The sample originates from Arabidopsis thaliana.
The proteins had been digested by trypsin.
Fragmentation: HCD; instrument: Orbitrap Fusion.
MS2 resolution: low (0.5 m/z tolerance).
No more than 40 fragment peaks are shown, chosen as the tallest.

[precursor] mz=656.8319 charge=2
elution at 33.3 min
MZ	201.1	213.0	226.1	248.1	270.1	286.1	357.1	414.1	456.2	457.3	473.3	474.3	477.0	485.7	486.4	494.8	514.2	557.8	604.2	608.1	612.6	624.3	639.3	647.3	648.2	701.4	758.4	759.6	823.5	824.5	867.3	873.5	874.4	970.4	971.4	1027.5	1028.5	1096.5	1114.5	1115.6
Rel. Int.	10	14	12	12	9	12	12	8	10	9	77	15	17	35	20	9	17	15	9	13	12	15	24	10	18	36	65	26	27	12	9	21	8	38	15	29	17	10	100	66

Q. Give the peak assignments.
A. 248.1 is y2, 286.1 is b3, 456.2 is y4-NH3, 473.3 is y4, 474.3 is y4 13C, 485.7 is y9 2+, 514.2 is y10 2+, 557.8 is y11 2+, 604.2 is y5, 701.4 is y6, 758.4 is y7, 873.5 is y8, 874.4 is y8 13C, 970.4 is y9, 971.4 is y9 13C, 1027.5 is y10, 1028.5 is y10 13C, 1096.5 is y11-H2O, 1114.5 is y11, 1115.6 is y11 13C

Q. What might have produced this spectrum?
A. VVSGPDGPMPQTK, probability 99%

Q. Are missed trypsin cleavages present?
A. Zero.

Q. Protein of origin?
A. Elongation factor Tu, mitochondrial (TUFA, Q9ZT91), residues 160 to 172 (shared; other genes: 3).

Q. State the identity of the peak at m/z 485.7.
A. The peak at m/z 485.7 comes from y9 2+, that is, the last 9 residues (PDGPMPQTK), charge 2+.